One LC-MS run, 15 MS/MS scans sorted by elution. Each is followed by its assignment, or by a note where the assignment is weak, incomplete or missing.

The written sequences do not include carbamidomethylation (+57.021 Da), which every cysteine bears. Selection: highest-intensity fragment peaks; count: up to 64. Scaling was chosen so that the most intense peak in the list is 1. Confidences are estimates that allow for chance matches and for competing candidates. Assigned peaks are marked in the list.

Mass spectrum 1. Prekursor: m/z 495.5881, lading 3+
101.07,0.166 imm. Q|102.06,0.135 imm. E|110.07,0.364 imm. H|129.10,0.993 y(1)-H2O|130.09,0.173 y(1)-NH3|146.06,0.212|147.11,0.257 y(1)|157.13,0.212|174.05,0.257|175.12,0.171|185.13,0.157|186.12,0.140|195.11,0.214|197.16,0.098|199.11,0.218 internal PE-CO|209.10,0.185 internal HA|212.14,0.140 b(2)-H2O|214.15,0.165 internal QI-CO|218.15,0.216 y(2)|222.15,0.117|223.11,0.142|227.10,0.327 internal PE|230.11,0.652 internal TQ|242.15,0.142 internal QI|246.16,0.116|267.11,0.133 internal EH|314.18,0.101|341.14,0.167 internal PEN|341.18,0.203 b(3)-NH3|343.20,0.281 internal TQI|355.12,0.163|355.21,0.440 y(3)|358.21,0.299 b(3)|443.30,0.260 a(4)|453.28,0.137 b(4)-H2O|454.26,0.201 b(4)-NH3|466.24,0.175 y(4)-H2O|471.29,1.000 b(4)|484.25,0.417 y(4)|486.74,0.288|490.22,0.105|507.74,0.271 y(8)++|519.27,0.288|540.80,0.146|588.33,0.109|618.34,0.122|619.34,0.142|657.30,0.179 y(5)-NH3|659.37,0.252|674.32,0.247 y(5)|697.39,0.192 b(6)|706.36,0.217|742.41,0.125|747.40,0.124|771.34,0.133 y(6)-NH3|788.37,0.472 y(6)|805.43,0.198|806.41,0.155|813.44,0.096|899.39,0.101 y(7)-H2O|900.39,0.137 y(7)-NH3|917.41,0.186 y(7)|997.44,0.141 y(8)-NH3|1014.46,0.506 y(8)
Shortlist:
#1 KTQIPENW[Trp->Kynurenin]EHAK 90%
Calculated mass: 1483.7419 Da
Share of listed intensity explained: 70%

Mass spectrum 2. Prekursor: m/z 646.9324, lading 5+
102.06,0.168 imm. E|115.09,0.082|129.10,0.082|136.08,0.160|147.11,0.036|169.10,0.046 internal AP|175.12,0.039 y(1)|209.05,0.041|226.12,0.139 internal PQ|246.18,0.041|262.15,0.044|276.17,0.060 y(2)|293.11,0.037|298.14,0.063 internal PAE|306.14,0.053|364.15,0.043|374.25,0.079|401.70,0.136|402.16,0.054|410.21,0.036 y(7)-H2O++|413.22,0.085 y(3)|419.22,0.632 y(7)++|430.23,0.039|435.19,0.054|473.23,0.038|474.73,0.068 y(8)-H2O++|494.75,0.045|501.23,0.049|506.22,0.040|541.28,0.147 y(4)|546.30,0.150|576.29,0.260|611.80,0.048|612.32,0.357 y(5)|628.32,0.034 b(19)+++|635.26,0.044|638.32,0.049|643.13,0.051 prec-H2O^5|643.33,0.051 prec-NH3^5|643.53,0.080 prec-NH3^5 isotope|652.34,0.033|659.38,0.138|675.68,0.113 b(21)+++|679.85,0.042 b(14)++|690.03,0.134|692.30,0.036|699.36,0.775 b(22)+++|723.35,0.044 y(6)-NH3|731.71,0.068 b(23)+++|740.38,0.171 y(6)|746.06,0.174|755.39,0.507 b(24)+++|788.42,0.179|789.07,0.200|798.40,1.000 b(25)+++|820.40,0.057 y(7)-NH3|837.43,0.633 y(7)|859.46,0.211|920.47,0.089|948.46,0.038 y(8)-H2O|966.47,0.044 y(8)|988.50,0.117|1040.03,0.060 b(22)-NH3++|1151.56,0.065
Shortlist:
#1 SERPRAPGPQAGPGPGVRDAAAPAEPQAQHTR at M+1 90%
Calculated mass: 3228.6249 Da
Share of listed intensity explained: 65%

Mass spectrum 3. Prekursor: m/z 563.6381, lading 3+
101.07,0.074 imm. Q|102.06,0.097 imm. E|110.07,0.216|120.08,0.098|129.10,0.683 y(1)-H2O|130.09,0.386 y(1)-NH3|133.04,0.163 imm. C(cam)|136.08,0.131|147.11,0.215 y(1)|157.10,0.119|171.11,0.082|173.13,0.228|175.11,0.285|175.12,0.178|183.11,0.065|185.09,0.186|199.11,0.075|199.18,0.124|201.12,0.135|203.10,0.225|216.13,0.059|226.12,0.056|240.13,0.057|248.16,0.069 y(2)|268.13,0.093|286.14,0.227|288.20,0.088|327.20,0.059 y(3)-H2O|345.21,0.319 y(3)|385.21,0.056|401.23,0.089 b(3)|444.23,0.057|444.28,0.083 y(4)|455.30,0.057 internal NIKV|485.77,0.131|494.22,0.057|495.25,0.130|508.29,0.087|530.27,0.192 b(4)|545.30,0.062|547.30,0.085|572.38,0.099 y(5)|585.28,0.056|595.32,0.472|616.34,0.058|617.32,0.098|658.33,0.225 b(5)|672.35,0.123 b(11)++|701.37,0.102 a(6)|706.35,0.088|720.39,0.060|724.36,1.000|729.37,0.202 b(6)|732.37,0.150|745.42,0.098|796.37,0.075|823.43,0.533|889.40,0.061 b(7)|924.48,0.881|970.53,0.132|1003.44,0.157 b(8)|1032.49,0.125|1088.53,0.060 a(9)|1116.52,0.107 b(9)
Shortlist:
#1 RLMEQACNIKVPTK at M+1 99%
Calculated mass: 1686.8909 Da
Share of listed intensity explained: 33%

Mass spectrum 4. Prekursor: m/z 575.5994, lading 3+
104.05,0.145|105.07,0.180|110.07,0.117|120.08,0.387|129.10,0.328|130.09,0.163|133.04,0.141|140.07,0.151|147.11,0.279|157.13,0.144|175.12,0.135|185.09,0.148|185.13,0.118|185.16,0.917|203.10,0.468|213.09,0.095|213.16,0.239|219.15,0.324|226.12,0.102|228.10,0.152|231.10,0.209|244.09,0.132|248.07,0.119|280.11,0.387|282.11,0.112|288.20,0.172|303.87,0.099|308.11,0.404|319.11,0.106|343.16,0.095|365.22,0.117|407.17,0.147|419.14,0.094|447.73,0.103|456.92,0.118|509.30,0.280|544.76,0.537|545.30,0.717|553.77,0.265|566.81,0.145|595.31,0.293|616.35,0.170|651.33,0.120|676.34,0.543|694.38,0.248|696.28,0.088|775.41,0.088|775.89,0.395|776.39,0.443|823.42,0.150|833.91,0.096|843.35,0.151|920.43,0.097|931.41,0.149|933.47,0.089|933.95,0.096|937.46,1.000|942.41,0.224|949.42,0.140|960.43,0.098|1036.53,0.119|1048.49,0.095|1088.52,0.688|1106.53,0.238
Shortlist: not identified

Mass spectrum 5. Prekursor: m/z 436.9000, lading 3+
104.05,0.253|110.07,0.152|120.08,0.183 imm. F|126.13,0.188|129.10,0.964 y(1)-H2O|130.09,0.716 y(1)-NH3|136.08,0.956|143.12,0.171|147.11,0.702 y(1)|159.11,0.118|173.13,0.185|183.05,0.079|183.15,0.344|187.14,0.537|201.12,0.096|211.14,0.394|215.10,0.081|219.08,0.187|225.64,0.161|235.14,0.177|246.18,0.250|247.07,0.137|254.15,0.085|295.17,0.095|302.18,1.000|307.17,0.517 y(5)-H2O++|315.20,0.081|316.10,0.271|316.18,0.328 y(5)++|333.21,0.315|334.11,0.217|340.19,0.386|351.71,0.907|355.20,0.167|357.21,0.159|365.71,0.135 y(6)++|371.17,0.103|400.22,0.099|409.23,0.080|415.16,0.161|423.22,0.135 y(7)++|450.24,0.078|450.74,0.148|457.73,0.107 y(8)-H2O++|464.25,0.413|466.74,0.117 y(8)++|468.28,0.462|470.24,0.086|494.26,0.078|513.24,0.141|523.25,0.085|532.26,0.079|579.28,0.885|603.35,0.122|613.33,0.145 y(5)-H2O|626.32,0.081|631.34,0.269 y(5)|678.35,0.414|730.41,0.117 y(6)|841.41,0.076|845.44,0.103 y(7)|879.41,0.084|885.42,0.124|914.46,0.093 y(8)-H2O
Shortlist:
#1 QVFSDVQAREK at M+2 98%
Calculated mass: 1305.6677 Da
Share of listed intensity explained: 28%

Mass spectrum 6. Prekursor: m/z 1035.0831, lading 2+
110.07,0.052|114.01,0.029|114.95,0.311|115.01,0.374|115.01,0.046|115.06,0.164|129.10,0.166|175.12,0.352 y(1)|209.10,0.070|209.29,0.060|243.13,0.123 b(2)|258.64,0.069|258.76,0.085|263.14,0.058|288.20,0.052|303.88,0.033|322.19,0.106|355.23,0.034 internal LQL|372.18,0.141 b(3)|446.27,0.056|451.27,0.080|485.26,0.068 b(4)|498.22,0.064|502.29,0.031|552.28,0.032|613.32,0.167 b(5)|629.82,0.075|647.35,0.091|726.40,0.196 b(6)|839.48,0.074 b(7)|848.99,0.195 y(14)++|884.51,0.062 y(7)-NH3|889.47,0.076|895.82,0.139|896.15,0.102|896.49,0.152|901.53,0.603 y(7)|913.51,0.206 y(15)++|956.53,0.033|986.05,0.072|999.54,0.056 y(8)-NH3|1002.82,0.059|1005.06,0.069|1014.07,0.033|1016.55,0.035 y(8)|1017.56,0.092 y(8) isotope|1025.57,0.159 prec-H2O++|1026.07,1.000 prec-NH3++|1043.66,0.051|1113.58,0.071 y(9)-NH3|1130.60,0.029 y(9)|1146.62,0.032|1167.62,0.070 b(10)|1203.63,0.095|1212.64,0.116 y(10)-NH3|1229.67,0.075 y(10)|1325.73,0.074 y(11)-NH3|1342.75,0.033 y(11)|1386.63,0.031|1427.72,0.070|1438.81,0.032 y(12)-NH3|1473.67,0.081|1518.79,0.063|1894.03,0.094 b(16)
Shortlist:
#1 IEELQLIVNDKSQNLRR at M+1 99%
Calculated mass: 2067.1437 Da
Share of listed intensity explained: 56%

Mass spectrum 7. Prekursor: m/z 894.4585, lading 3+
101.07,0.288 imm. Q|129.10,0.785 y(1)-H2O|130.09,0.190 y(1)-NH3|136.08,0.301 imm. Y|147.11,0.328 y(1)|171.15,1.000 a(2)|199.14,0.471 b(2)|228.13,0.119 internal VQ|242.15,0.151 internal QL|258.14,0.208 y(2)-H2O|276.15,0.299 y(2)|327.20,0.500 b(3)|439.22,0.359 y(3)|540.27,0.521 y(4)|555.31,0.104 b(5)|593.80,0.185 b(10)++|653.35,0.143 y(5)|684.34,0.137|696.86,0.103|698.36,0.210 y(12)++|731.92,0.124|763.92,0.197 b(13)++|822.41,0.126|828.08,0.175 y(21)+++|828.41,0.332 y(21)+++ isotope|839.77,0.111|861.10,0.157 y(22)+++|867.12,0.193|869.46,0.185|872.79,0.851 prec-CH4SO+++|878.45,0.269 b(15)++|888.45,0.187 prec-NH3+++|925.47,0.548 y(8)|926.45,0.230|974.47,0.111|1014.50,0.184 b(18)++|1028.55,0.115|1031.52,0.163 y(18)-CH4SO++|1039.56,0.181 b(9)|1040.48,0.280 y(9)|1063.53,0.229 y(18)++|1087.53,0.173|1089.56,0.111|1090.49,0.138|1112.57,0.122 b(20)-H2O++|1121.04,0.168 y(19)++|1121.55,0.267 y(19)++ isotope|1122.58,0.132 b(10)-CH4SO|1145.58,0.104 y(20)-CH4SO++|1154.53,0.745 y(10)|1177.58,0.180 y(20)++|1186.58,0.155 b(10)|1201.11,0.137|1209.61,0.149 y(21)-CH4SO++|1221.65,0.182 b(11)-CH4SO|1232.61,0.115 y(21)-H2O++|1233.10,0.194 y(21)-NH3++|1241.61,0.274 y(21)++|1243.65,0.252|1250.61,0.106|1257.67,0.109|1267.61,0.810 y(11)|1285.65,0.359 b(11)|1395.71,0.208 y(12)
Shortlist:
#1 VVQLDVRDNM[Oxidation]VKLNDGSQITYEK at M+1 99%
Calculated mass: 2679.3538 Da
Share of listed intensity explained: 85%

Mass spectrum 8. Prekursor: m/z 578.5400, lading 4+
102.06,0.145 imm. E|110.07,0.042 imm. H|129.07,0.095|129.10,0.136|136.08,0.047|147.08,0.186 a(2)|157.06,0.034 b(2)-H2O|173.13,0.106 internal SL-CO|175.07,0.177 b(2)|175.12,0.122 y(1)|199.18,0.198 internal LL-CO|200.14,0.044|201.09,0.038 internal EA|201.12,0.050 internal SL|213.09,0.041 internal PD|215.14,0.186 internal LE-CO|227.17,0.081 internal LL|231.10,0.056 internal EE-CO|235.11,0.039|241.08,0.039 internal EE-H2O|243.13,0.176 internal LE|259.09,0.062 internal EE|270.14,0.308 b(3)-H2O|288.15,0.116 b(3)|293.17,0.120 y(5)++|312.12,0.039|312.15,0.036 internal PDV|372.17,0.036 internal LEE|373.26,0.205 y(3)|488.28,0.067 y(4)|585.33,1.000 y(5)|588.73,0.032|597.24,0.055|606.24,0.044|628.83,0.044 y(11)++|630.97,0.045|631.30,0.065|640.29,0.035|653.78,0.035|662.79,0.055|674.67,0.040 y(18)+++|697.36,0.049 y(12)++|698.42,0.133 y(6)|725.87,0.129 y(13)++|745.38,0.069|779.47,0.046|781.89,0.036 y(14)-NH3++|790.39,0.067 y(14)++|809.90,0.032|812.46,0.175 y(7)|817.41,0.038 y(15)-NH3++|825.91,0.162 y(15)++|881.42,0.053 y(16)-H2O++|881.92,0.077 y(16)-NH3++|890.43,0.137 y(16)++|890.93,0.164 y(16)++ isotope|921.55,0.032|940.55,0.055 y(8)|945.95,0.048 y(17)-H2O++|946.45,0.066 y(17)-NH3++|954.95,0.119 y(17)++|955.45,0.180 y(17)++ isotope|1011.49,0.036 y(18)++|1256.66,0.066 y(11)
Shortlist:
#1 SSLLEEAEGHSNDKNIPDVVR at M+2 99%
Calculated mass: 2308.1295 Da
Share of listed intensity explained: 85%

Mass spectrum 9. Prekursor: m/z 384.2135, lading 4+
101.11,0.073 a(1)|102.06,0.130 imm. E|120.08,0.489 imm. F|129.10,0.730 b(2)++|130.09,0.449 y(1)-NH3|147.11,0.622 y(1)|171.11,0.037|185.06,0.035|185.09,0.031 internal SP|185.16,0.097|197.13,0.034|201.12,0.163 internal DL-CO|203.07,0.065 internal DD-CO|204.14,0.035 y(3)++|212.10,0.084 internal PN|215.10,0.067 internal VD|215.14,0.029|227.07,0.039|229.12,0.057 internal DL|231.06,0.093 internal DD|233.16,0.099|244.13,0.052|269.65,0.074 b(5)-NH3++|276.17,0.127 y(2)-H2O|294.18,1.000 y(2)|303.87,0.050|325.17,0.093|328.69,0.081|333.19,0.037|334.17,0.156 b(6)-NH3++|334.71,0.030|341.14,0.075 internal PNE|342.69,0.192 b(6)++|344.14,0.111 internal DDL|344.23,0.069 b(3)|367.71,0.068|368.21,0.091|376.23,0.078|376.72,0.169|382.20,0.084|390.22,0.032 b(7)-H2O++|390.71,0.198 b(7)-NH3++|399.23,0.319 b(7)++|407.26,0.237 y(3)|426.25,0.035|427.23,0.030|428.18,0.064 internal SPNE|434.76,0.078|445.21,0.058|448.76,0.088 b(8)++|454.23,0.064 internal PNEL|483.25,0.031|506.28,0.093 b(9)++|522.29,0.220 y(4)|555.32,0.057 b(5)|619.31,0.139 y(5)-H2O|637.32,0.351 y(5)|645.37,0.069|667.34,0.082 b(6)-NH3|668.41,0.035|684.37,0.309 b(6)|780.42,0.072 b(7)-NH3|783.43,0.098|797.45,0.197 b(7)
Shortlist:
#1 KKSPNELVDDLFK at M+1 99%
Calculated mass: 1531.8246 Da
Share of listed intensity explained: 82%

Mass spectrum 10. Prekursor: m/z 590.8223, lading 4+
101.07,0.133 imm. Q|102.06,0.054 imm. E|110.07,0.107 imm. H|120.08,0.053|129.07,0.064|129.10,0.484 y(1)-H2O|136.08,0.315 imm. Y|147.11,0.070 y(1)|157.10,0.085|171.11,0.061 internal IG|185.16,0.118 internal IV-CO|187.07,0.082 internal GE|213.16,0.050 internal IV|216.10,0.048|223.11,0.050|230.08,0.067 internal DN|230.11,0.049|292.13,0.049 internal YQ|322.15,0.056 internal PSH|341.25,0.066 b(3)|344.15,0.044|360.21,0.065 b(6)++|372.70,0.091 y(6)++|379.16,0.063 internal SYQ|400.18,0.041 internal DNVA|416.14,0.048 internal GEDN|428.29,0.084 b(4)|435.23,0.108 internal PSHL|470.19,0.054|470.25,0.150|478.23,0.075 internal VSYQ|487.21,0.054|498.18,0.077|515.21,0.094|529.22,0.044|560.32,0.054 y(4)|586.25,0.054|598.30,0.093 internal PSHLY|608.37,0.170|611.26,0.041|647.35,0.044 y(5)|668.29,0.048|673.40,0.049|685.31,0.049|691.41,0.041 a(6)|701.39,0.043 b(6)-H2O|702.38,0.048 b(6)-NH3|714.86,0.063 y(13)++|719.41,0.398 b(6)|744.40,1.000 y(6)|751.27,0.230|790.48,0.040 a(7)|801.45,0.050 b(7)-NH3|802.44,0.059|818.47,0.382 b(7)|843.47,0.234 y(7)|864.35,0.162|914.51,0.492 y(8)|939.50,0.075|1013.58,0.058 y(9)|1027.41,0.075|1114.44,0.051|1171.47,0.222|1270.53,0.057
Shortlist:
#1 KIVSYQVIGEDNVAVPSHLYK at M+1 99%
Calculated mass: 2358.2583 Da
Share of listed intensity explained: 71%

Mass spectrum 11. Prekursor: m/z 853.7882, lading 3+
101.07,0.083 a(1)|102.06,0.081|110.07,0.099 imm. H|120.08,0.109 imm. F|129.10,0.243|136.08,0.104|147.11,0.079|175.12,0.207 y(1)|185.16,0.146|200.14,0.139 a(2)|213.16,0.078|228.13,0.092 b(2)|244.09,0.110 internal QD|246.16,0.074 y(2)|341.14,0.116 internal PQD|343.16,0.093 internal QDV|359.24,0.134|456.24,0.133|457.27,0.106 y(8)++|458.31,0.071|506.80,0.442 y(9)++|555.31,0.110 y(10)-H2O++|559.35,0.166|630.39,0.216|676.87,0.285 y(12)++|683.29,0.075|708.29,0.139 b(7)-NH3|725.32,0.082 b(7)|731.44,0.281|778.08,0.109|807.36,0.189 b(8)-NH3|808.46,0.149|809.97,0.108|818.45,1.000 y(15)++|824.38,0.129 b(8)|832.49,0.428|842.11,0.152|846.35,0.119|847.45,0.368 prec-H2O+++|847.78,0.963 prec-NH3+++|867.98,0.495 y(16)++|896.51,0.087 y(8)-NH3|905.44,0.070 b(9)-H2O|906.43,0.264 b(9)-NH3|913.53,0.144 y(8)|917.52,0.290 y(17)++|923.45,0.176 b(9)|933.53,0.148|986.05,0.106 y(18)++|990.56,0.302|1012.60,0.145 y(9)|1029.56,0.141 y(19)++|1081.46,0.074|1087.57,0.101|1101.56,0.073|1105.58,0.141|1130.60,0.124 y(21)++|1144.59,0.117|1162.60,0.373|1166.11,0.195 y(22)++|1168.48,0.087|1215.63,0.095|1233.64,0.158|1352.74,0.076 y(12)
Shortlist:
#1 QVASDSHVVPSVPQDVPAFVRPAR at M+1 99%
Calculated mass: 2557.3401 Da
Share of listed intensity explained: 61%

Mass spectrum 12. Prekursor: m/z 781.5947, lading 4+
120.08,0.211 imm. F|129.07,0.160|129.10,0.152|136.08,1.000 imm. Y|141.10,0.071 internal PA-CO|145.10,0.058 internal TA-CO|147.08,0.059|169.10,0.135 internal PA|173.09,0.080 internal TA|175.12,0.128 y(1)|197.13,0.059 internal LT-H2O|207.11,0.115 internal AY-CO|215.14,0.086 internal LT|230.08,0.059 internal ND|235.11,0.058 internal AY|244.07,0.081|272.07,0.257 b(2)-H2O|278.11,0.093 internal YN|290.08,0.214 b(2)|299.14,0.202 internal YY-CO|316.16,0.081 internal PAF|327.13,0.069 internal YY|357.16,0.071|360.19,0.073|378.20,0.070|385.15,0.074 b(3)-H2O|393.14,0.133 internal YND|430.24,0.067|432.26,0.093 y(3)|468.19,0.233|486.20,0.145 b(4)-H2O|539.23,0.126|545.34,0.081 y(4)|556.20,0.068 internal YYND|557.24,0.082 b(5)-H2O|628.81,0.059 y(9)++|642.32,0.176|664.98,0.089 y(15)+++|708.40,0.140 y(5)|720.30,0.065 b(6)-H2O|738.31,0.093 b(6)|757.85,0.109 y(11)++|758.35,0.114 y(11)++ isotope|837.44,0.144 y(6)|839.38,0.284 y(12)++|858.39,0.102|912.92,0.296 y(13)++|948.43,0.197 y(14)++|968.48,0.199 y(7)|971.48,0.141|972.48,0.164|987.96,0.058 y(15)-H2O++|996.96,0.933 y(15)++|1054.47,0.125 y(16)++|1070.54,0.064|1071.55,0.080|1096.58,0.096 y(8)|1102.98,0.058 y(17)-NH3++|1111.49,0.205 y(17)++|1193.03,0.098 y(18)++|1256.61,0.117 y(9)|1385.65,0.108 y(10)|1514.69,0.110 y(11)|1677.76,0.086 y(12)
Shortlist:
#1 ECLTAYYNDPAFYEECKMEYLKER at M+1 99%
Calculated mass: 3121.3507 Da
Share of listed intensity explained: 80%

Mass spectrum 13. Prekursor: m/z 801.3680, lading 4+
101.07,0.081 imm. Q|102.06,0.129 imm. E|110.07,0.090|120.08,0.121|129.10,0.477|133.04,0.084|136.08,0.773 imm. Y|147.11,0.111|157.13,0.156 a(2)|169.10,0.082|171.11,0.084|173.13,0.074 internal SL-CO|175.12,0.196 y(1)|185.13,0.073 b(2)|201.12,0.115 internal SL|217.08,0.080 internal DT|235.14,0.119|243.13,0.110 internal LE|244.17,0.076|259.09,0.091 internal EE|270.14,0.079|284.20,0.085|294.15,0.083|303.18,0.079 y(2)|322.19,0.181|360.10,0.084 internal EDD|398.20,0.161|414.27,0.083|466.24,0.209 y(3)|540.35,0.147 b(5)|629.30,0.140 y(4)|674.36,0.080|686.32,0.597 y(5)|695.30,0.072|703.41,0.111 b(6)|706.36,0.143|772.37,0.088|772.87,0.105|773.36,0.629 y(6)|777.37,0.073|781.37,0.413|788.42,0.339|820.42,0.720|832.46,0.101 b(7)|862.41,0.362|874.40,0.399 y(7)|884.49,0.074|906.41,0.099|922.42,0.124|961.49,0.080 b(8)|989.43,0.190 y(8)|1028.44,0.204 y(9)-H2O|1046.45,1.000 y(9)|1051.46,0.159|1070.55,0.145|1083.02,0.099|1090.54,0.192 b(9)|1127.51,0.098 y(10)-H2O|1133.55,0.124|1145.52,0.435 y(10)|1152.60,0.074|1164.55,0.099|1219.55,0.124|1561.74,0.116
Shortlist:
#1 AIKQVYEEEYGSSLEDDVVGDTSGYYQR at M+2 99%
Calculated mass: 3199.4469 Da
Share of listed intensity explained: 54%

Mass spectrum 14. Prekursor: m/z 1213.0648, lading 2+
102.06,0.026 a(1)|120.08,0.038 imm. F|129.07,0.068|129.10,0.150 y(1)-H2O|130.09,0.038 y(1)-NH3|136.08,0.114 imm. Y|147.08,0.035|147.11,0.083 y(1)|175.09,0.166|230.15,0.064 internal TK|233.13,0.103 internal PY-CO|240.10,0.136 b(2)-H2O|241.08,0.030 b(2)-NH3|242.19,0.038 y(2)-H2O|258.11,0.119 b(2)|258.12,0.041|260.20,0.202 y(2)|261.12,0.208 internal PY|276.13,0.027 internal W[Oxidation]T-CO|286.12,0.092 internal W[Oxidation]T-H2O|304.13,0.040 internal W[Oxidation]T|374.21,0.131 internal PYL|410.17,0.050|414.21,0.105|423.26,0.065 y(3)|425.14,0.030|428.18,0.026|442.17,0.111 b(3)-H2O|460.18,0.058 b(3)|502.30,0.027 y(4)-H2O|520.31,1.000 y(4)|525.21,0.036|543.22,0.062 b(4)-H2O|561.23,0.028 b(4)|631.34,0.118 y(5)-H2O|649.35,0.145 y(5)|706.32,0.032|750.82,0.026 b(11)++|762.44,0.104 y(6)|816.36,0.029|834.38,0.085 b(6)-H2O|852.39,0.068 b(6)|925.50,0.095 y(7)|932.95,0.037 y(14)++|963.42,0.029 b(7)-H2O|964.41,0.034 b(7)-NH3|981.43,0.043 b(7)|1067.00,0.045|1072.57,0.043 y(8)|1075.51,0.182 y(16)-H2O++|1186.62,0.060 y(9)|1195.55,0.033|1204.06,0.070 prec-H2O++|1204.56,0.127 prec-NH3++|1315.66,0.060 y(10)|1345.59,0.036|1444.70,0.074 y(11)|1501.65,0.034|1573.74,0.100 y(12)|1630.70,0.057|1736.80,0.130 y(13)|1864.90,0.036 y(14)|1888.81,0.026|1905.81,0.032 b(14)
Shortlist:
#1 EQW[Oxidation]TKYEEENFYLEPYLK 90%
Calculated mass: 2424.1162 Da
Share of listed intensity explained: 85%

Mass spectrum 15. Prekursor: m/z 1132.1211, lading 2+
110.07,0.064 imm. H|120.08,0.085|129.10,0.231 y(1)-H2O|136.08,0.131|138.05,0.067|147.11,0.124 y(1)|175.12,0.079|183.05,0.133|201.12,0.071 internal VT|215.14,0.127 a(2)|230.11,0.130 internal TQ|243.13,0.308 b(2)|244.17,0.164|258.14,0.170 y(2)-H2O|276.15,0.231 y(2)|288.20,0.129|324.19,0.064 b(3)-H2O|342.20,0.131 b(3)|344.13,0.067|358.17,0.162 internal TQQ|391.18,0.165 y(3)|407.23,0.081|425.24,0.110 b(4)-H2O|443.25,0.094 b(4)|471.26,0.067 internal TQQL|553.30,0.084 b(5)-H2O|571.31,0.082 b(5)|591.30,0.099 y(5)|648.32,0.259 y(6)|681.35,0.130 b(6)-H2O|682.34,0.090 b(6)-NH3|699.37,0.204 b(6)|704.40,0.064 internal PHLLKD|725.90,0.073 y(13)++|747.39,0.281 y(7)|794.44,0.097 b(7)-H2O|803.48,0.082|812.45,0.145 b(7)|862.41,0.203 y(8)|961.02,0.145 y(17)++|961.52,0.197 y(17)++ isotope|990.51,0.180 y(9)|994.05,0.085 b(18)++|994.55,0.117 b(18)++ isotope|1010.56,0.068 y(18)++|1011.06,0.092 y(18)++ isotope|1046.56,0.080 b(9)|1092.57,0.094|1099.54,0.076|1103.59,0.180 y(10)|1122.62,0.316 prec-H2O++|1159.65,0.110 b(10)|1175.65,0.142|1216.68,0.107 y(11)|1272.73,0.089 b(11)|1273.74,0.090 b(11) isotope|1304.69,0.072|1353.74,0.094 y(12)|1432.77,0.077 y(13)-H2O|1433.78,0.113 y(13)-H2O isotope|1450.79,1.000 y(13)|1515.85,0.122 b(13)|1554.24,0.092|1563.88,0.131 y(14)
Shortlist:
#1 ELVTQQLPHLLKDVGSLDEK at M+1 99%
Calculated mass: 2261.2267 Da
Share of listed intensity explained: 83%

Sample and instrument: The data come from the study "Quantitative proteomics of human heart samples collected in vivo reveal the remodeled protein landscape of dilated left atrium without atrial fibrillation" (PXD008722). The sample derives from Homo sapiens. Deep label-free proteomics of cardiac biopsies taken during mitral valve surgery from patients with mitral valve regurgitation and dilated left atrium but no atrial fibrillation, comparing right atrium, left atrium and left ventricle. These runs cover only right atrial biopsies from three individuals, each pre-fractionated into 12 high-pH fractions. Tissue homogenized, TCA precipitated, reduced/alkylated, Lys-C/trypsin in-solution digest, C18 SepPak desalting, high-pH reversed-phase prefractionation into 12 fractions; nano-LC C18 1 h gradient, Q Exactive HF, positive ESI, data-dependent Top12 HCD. Recorded for this sample: material: right atrium biopsy; clinical group: mitral valve regurgitation; fraction: 12. The proteins were cleaved with trypsin. Which fragmentation method? HCD.